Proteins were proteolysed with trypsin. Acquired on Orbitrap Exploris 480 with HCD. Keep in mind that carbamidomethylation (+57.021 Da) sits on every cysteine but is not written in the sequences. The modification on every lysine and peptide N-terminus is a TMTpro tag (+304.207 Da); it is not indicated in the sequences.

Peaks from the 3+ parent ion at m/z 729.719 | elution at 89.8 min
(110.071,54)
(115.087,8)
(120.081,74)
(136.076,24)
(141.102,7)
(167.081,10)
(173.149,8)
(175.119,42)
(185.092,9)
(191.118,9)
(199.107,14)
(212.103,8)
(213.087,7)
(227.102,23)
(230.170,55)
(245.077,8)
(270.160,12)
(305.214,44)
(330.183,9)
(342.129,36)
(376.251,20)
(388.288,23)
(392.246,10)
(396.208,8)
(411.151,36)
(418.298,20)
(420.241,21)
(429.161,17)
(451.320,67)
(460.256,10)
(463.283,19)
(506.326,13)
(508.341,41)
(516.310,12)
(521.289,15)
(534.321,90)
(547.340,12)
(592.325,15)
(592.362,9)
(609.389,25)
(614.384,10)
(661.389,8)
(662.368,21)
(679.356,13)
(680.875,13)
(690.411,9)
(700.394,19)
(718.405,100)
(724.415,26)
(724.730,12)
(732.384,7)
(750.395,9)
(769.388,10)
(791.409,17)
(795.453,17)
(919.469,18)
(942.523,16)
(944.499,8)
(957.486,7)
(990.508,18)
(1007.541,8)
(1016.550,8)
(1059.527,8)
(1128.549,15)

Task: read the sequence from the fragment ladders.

At charge 3+, a precursor m/z of 729.719 gives a neutral mass of 2186.135 Da.

y fragments, read from the C-terminus, starting with one water and one proton (19.018):
y1 451.320: +432.302 = K(+304.21)
y2 508.341: +57.021 = G
y3 609.389: +101.048 = T
y4 724.415: +115.026 = D
y5 795.453: +71.038 = A
y6 942.523: +147.070 = F
From the final y ion to the whole peptide (MH+): 1244.62 = an open gap

b series, N-terminal end first, starting from the mass of a proton (1.007):
b1 376.251: +375.244 = A with the terminal +304.21
b2 463.283: +87.032 = S
b3 534.321: +71.038 = A
b5 718.405: +184.084 = a gap that fits P + S (order open)
b7 944.499: +226.094 = a gap that fits E + P (order open)
b8 1059.527: +115.028 = D

The complement of y 942.523 lies 186.10 from b 1059.527: a gap that fits S + V (order open)

Result: ASA{184.084}{226.094}D{186.10}FADTGK, incomplete where a mass is shown.

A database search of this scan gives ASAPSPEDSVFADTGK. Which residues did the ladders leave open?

184.084 = PS (calculated 184.085)
226.094 = PE (calculated 226.095)
186.10 = SV (calculated 186.100)
Peptide mass: 2186.135 Da (calculated).

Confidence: 99%
Fragment assignments: 718.405 = b5, 534.321 = b3, 120.081 = immonium F, 451.320 = y1, 305.214 = whole tag, 508.341 = y2, 342.129 = internal-PED, 724.415 = y4, 609.389 = y3, 227.102 = internal-PE, 376.251 = b1, 463.283 = b2, 700.394 = b5-H2O, 795.453 = y5, 429.161 = internal-SPED, 942.523 = y6, 1128.549 = b9-H2O, 199.107 = internal-PE-CO, 506.326 = a3, 516.310 = b3-H2O, 167.081 = internal-PS-H2O, 690.411 = a5, 592.362 = y3-NH3, 185.092 = internal-PS, 245.077 = internal-ED, 1059.527 = b8, 944.499 = b7